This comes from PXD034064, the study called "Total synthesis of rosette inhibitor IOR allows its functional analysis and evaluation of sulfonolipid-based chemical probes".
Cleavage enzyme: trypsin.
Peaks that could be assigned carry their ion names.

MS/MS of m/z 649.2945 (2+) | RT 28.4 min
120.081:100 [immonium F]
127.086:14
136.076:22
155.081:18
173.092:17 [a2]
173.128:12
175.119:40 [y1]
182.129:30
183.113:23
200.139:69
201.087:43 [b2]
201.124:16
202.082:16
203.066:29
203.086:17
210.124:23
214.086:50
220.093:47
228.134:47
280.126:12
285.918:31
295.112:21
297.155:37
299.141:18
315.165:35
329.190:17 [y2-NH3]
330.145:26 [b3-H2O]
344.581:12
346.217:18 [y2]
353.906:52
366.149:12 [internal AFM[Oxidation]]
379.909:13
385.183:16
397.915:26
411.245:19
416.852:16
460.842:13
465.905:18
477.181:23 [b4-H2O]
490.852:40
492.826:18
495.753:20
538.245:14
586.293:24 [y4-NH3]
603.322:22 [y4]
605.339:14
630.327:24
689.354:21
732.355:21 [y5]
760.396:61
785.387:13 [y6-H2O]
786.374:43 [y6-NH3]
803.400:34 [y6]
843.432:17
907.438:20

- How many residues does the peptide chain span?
  10 residues long.

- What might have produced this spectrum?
  1) EAFM[Oxidation]AEQEK[Carbamyl]R (prob. 90%)